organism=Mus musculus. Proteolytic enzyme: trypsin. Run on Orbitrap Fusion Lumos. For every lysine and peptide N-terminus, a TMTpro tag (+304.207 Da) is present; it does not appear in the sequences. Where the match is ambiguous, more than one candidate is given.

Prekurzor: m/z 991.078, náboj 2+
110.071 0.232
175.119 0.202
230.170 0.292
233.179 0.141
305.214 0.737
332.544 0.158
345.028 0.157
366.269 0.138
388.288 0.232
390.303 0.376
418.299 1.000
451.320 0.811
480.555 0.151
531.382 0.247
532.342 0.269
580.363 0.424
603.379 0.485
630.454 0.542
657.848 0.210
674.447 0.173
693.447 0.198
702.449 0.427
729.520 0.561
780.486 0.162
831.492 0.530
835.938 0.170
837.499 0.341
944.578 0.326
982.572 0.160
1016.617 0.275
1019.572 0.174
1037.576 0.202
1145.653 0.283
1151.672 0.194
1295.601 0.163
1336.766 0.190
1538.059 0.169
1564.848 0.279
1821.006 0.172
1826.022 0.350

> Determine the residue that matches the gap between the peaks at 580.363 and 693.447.
That is a gap of 113.084, so it matches leucine or isoleucine (L/I) (residue mass 113.084).

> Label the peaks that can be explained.
ion	m/z
y1	451.32
y2	580.36
y3	693.45
y4	780.49
y5	837.50
y7	1037.58
b1	418.30
b2	532.34
b3	603.38
b4	702.45
b5	831.49
b6	944.58
y7-H2O	1019.57
a1	390.30
precursor-NH3++	982.57
tag ion	305.21

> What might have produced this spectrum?
INAVELAEGSLEK (prob. 0.99)